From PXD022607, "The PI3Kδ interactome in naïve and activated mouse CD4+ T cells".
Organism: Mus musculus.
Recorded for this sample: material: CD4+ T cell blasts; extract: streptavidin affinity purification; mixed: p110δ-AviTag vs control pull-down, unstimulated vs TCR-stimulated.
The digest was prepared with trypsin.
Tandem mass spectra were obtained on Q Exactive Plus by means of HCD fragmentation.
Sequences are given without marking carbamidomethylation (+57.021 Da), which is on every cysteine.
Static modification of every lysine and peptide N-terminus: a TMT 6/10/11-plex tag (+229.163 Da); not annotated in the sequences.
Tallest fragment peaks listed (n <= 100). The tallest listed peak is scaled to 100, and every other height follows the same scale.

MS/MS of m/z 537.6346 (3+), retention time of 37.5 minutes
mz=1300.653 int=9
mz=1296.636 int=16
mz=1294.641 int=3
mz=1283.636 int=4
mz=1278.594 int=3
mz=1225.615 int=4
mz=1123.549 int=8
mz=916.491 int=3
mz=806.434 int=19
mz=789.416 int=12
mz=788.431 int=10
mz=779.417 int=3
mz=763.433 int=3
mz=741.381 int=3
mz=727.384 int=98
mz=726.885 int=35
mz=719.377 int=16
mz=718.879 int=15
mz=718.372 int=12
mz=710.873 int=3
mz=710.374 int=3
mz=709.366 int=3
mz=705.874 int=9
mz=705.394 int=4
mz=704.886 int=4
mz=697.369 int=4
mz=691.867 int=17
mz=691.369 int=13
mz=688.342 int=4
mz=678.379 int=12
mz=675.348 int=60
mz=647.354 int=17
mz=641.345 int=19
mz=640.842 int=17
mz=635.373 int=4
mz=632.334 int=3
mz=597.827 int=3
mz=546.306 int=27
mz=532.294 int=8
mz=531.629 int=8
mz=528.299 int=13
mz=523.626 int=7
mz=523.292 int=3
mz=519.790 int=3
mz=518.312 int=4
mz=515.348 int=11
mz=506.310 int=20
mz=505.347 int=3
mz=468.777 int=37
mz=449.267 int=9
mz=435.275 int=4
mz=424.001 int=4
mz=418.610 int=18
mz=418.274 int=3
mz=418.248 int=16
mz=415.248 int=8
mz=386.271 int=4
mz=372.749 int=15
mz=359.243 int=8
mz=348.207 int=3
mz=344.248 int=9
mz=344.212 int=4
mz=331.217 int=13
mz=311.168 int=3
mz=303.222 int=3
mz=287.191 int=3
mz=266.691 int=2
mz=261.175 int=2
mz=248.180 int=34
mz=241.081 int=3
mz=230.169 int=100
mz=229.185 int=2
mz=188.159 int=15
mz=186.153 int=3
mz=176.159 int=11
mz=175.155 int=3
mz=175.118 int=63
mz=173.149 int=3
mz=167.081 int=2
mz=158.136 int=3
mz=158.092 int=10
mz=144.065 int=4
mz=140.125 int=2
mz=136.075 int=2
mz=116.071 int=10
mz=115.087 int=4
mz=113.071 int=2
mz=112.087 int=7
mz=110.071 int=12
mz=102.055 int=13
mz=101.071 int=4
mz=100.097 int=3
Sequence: TSQEIQM(diox)KR
Match confidence: low, 45%
Alternatives: TSQELQM(diox)KR (low, 45%)
The sequence fits with Ile and with Leu.
Ions assigned, assuming the first: 175.118 y1, 266.691 y2++, 348.207 y3++, 468.777 y5++, 640.842 y8++, 331.217 b1, 418.248 b2, 546.306 b3, 675.348 b4, 788.431 b5, 916.491 b6, 158.092 y1-NH3, 515.348 y2-NH3, 678.379 y3-NH3, 806.434 y4-NH3, 632.334 y8-NH3++, 528.299 b3-H2O, 710.374 b8-NH3++, 303.222 a1, 518.312 a3, 647.354 a4, 531.629 p-H2O+++, 101.071 immonium Q, 102.055 immonium E, 112.087 immonium R-NH3, 230.169 whole tag, 641.345 y8++ isotope, 710.873 b8-NH3++ isotope